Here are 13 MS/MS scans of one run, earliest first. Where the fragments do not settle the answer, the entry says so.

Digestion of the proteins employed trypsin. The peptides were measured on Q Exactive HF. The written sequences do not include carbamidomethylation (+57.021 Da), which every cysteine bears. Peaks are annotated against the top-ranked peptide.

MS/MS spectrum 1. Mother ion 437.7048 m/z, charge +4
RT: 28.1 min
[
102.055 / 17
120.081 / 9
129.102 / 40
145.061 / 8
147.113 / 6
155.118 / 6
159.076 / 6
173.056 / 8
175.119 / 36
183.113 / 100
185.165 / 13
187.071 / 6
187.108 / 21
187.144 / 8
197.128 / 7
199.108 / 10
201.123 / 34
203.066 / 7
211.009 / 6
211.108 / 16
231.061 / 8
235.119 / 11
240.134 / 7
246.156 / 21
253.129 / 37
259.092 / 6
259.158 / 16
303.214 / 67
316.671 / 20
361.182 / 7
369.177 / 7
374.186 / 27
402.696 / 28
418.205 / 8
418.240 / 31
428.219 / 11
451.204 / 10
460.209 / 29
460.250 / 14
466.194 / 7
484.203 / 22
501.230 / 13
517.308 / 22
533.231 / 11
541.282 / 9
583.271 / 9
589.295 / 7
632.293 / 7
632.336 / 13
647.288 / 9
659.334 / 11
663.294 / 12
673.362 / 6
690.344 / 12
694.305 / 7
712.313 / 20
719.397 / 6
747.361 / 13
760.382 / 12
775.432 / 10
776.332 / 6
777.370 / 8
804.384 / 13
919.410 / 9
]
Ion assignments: nothing assigned
Putative peptide: no reliable match

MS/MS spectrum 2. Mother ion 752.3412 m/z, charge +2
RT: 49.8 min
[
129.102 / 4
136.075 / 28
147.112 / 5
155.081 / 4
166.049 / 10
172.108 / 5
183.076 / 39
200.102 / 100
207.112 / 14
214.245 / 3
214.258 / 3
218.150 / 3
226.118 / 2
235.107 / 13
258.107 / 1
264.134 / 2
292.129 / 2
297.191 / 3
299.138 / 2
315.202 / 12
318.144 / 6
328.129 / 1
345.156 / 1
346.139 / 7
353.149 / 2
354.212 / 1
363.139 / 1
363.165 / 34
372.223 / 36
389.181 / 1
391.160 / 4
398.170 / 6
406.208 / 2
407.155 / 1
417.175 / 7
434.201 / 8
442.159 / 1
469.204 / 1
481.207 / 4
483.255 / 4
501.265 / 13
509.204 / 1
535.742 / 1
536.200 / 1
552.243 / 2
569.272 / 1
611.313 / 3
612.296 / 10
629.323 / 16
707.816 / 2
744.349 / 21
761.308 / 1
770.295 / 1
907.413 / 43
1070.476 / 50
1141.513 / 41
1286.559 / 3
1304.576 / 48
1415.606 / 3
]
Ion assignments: y1-H2O+ 129.102; imm(Y) 136.075; y1+ 147.112; int GP 155.081; a2+ 172.108; b2-NH3+ 183.076; b2+ 200.102; int YA-CO 207.112; y2+ 218.150; int GPA 226.118; int YA 235.107; int QQ[+0.9840] 258.107; int QY-CO 264.134; int QY 292.129; y3-H2O+ 297.191; y3+ 315.202; b3-H2O+ 345.156; b3-NH3+ 346.139; y4-H2O+ 354.212; b3+ 363.165; y4+ 372.223; int YAY 398.170; a4+ 406.208; int YDQ 407.155; b4-NH3+ 417.175; b4+ 434.201; int YYD 442.159; y5+ 501.265; y9++ 535.742; int YDQQ[+0.9840] 536.200; y6-NH3+ 612.296; y6+ 629.323; y12-H2O++ 707.816; y7+ 744.349; y8+ 907.413; y9+ 1070.476; y10+ 1141.513; y11-H2O+ 1286.559; y11+ 1304.576; y12-NH3+ 1415.606
Putative peptide: AQYAYYDQQ[+0.9840]GPAK
Match confidence: 0.99
Lower-ranked matches: n/a
Elemental formula: C68H94N16O23 | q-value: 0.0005

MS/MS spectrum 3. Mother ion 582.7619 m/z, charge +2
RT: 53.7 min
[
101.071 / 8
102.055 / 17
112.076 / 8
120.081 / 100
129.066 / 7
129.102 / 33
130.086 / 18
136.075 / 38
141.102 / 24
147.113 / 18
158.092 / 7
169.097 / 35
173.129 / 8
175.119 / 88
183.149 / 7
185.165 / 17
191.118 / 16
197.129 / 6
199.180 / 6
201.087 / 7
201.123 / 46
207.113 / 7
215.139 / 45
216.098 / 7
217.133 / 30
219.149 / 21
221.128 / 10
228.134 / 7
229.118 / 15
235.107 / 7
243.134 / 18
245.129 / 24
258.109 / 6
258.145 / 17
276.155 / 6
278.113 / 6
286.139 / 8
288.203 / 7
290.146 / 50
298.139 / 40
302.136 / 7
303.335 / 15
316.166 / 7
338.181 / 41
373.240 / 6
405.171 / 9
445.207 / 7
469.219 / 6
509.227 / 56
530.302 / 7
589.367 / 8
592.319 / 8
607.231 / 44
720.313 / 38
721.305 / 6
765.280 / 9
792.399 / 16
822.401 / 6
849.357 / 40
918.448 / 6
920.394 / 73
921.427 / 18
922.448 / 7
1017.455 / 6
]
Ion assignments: imm(E) 102.055; imm(F) 120.081; int PA-CO 141.102; y1-NH3+ 158.092; int PA 169.097; int IS-CO 173.129; y1+ 175.119; int AE 201.087; int IS 201.123; int EI-CO 215.139; a2+ 217.133; int EI 243.134; b2+ 245.129; y2+ 290.146; int PAE 298.139; b3+ 316.166; y3+ 405.171; b4+ 445.207; y9++ 509.227; y5+ 607.231; y6+ 720.313; y7+ 849.357; y8+ 920.394; y9+ 1017.455
Putative peptide: FPAEISDDDR
Match confidence: 0.99
Lower-ranked matches: n/a
Elemental formula: C49H73N13O20 | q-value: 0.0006 | Peptide ends: one end was not made by the enzyme

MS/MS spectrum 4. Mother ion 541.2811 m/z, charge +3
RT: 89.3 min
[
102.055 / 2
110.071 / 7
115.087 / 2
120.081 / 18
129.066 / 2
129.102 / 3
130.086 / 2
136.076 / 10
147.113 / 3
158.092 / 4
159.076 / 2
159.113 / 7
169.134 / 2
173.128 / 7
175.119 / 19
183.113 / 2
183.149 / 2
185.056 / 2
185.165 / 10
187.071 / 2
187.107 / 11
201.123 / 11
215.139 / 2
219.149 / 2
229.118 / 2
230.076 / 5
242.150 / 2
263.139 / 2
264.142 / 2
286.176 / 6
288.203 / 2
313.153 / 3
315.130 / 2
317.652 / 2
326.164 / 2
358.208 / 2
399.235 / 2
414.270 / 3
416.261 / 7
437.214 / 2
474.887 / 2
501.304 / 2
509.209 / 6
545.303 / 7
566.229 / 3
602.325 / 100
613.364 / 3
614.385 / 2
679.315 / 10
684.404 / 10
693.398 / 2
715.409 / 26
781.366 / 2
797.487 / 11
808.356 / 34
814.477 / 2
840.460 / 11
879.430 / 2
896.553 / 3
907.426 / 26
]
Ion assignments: imm(E) 102.055; imm(H) 110.071; y1-NH3+ 158.092; int GE-CO 159.076; y1+ 175.119; int GE 187.071; int EV-CO 201.123; int EV 229.118; b2+ 230.076; int QL 242.150; y2+ 288.203; int GEQ 315.130; y6++ 358.208; y3-NH3+ 399.235; y3+ 416.261; int HGIE 437.214; b5+ 509.209; y4+ 545.303; b6+ 566.229; y5+ 602.325; b7+ 679.315; y6+ 715.409; b8+ 808.356; y7+ 814.477; a9+ 879.430; b9+ 907.426
Putative peptide: N[+0.9840]NAAHGIEVIGEQLR
Match confidence: 0.75
Lower-ranked matches: NN[+0.9840]AAHGIEVIGEQLR (0.20)

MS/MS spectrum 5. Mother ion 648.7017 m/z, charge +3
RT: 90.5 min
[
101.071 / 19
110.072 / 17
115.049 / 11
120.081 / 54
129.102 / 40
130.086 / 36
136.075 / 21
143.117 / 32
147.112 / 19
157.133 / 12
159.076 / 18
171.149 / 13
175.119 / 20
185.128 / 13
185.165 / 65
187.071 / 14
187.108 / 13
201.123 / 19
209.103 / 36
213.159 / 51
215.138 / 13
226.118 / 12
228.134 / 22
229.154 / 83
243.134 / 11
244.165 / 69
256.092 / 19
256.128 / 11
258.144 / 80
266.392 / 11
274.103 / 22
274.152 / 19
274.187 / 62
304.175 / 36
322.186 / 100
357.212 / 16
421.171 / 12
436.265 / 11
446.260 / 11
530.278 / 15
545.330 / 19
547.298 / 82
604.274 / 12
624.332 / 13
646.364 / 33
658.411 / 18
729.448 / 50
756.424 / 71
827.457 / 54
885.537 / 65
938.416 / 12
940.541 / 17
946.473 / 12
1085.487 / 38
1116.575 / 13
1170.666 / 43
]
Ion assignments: imm(Q) 101.071; imm(H) 110.072; y1-H2O+ 129.102; y1-NH3+ 130.086; y1+ 147.112; int AI-CO 157.133; int AI 185.128; int IV-CO 185.165; int VT 201.123; b2+ 209.103; int IV 213.159; int PQ 226.118; int QV 228.134; y2+ 244.165; b5++ 274.152; b3-H2O+ 304.175; b3+ 322.186; y4+ 446.260; b10++ 530.278; y5+ 545.330; b5+ 547.298; b6+ 646.364; y6+ 658.411; y7+ 729.448; y9+ 885.537; b9+ 946.473; b11+ 1116.575; y12+ 1170.666
Putative peptide: HAIPQVQN[+0.9840]GLGVAIVTTPK
Match confidence: 0.98
Lower-ranked matches: n/a
Elemental formula: C87H146N24O26 | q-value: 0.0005

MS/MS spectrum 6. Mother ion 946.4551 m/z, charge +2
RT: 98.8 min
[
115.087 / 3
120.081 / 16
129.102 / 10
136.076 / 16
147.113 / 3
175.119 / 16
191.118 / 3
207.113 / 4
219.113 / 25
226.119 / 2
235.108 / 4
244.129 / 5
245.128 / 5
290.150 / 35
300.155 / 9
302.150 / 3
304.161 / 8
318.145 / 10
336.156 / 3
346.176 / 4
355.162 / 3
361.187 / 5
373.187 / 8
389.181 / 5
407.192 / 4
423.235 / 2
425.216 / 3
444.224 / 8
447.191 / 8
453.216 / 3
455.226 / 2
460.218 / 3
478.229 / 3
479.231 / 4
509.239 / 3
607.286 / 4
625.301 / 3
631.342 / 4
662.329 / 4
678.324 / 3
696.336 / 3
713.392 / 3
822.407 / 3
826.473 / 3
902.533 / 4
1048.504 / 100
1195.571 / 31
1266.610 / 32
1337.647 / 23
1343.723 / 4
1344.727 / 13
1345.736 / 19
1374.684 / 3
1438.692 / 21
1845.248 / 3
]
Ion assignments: imm(F) 120.081; imm(Y) 136.076; y1+ 175.119; a2+ 191.118; int AY-CO 207.113; b2+ 219.113; int TAA-H2O 226.119; int AY 235.108; int TAA 244.129; int FP 245.128; b3+ 290.150; int AYT-H2O 318.145; int AYT 336.156; int PEQ 355.162; int AAYT 407.192; y3+ 423.235; a4+ 425.216; b4+ 453.216; b6-H2O+ 607.286; b6+ 625.301; b7-H2O+ 678.324; b7+ 696.336; y7+ 822.407; y9+ 1048.504; y10+ 1195.571; y11+ 1266.610; y12+ 1337.647; y13+ 1438.692
Putative peptide: FAAYTAAFPEQAAEFTR picked at isotope +1
Match confidence: 0.99
Lower-ranked matches: n/a
Elemental formula: C88H123N21O26 | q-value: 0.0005

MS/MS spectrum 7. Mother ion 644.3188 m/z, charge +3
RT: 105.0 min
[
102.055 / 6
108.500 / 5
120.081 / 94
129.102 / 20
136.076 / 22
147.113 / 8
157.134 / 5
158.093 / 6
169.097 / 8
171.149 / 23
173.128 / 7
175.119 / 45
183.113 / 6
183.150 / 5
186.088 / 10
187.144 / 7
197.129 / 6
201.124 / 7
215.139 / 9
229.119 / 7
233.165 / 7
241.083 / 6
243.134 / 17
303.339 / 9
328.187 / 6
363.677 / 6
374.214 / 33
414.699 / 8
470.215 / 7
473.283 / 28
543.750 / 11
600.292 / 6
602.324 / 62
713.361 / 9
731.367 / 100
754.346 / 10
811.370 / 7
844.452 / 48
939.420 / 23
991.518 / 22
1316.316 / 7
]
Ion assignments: imm(E) 102.055; imm(F) 120.081; imm(Y) 136.076; y1-NH3+ 158.093; y1+ 175.119; int GQ 186.088; int EV-CO 201.124; int LE-CO 215.139; int EV 229.119; int LE 243.134; y3+ 374.214; b8++ 470.215; y4+ 473.283; b9++ 543.750; b10++ 600.292; y5+ 602.324; y6-H2O+ 713.361; y6+ 731.367; b6+ 754.346; b7+ 811.370; y7+ 844.452; b8+ 939.420; y8+ 991.518
Putative peptide: M[+15.9949]KYESVGQFLEEVAQR picked at isotope +1
Match confidence: 0.98
Lower-ranked matches: n/a
Elemental formula: C84H132N22O28S | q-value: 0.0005

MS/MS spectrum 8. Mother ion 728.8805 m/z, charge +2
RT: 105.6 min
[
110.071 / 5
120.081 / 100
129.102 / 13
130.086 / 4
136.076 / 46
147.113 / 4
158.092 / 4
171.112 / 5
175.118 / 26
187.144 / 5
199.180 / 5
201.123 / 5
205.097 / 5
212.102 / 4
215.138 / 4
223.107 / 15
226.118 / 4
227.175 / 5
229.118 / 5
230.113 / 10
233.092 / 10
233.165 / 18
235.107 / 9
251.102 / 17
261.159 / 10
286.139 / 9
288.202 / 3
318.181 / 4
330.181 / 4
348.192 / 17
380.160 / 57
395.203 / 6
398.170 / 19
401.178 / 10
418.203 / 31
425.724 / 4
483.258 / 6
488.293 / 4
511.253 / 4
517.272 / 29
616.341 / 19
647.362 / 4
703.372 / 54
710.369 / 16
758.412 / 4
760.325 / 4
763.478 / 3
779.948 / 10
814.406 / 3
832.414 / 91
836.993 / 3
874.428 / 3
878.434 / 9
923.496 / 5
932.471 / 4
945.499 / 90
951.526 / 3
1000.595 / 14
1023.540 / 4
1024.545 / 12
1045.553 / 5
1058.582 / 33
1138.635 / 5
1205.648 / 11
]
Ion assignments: imm(F) 120.081; imm(Y) 136.076; y1-NH3+ 158.092; y1+ 175.118; int LL-CO 199.180; a2+ 223.107; int LL 227.175; b2-H2O+ 233.092; int FL-CO 233.165; int SF 235.107; b2+ 251.102; int FL 261.159; int SFL-H2O 330.181; int SFL 348.192; b3-H2O+ 380.160; b3+ 398.170; y4-NH3+ 401.178; y4+ 418.203; a4+ 483.258; b4+ 511.253; y5+ 517.272; y6+ 616.341; y7+ 703.372; y8-H2O+ 814.406; y8+ 832.414; y9+ 945.499; y10+ 1058.582; y11+ 1205.648
Putative peptide: YSFLLESVVGGER picked at isotope +1
Match confidence: 0.99
Lower-ranked matches: n/a
Elemental formula: C66H102N16O21 | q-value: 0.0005

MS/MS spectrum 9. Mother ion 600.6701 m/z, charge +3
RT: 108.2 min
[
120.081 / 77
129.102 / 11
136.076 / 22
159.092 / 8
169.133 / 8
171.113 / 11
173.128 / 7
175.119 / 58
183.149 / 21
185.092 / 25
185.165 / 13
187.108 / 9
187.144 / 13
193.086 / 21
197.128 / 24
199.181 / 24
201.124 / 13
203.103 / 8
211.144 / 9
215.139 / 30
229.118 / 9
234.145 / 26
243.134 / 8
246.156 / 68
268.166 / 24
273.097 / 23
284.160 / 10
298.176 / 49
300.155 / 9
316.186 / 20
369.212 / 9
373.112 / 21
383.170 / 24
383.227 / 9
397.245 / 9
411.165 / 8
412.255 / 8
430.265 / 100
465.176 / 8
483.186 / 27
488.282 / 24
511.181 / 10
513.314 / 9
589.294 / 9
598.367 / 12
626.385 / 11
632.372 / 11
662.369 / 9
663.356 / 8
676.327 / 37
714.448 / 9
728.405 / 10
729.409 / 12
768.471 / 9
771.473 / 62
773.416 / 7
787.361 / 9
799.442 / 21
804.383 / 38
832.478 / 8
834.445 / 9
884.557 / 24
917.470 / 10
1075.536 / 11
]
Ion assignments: y1+ 175.119; a2+ 187.144; b2-H2O+ 197.128; b2+ 215.139; y2+ 246.156; int SVP 284.160; int PLS 298.176; int PLSA 369.212; b4-H2O+ 397.245; y5+ 589.294; y6+ 676.327; y7-NH3+ 787.361; y7+ 804.383; y16-H2O++ 834.445; y8+ 917.470; y10+ 1075.536
Putative peptide: ITLSVPLSAIQSEVDAR picked at isotope +1
Match confidence: 0.99
Lower-ranked matches: n/a
Elemental formula: C78H135N21O27 | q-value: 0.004

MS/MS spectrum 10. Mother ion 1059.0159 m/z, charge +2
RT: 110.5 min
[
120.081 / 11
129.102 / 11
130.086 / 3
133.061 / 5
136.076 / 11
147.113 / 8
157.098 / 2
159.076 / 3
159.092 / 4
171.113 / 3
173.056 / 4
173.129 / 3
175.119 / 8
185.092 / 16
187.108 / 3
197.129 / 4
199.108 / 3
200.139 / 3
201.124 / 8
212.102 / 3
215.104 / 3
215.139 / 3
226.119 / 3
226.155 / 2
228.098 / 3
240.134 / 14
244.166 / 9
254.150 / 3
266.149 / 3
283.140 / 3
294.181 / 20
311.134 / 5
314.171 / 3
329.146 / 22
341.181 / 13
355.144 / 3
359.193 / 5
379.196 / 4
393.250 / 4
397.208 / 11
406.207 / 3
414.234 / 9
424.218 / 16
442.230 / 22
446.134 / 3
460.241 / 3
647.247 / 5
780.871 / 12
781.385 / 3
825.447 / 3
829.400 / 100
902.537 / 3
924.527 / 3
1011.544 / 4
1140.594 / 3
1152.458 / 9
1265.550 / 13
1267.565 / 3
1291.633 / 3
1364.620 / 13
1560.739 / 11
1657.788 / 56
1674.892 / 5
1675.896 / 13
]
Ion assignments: imm(F) 120.081; y1-H2O+ 129.102; y1-NH3+ 130.086; imm(Y) 136.076; y1+ 147.113; imm(W) 159.092; int TP-CO 171.113; int SL-CO 173.129; int SV 187.108; int LT-H2O 197.129; int TP 199.108; int SL 201.124; int LT 215.139; b3-H2O+ 240.134; y2+ 294.181; b4-H2O+ 341.181; int PPC 355.144; b4+ 359.193; y3+ 393.250; int TTPP 397.208; b5-H2O+ 442.230; b5+ 460.241; int PPCYE 647.247; y12++ 780.871; y6+ 825.447; y13++ 829.400; y7+ 924.527; y8+ 1011.544; y9+ 1140.594; y12+ 1560.739; y13+ 1657.788
Putative peptide: GSLTTPPCYESVTW[+31.9898]IVFK
Match confidence: 0.85
Lower-ranked matches: another sequence or form (0.15)
Elemental formula: C97H145N21O30S | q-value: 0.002

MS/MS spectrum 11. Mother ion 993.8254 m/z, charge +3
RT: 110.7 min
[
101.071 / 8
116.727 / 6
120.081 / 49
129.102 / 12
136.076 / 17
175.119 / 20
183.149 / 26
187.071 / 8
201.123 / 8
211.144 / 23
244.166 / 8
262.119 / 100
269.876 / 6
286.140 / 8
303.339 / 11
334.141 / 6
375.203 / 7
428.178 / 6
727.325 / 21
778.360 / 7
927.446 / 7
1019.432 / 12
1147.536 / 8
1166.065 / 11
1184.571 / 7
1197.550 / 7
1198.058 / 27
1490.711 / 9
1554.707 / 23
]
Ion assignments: imm(Q) 101.071; imm(F) 120.081; y1-H2O+ 129.102; imm(Y) 136.076; int IP-CO 183.149; int AD 187.071; int IP 211.144; b2+ 262.119; b3+ 375.203; int PDSQ 428.178; y16++ 927.446; y9+ 1019.432; y10+ 1147.536; y21++ 1197.550; y21++ iso1 1198.058; y13-CH4SO+ 1490.711; y13+ 1554.707
Putative peptide: FNIPIPDSQIADIPFYKPADDTPEM[+15.9949]K picked at isotope +1
Match confidence: 0.75
Lower-ranked matches: FNIPIPDSQIADIPFYKPADDTP[+15.9949]EMK picked at isotope +1 (0.05); FNIPIPDSQIADIPFYKP[+15.9949]ADDTPEMK picked at isotope +1 (0.05)

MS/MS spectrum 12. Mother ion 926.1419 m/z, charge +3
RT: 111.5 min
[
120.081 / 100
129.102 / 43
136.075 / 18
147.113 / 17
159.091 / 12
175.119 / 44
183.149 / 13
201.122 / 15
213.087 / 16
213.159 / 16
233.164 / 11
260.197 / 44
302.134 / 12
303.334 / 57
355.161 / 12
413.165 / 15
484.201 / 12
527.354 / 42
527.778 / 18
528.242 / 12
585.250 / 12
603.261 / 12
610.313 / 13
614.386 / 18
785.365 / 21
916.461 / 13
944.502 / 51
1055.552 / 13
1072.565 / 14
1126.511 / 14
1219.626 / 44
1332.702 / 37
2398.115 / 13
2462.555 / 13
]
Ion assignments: imm(F) 120.081; y1-H2O+ 129.102; y1+ 147.113; int SL 201.122; b2-H2O+ 213.087; int VL 213.159; y2+ 260.197; int TEA 302.134; b4-H2O+ 413.165; b5-H2O+ 484.201; y5+ 527.354; y10-H2O++ 527.778; b6-H2O+ 585.250; b6+ 603.261; y11++ 610.313; y6+ 614.386; b8-H2O+ 785.365; b9+ 916.461; y9+ 944.502; y10+ 1072.565; y11+ 1219.626; y12+ 1332.702
Putative peptide: ETEAATSLINGGADILFQNTDSPAVLK picked at isotope +1
Match confidence: 0.90
Lower-ranked matches: n/a
Elemental formula: C120H195N31O44 | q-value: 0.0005

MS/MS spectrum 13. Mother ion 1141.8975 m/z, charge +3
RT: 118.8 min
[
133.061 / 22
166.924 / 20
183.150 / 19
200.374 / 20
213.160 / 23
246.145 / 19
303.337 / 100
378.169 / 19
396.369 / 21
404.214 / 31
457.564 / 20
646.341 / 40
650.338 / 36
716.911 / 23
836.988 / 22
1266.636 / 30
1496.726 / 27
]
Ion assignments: y4+ 404.214; y6+ 646.341; y11+ 1266.636; y13+ 1496.726
Putative peptide: FGVSAAAASAGPAVAAVAAEEQTEFNVM[+15.9949]LLEAGEK picked at isotope +1
Match confidence: 0.60
Lower-ranked matches: another sequence or form (0.40)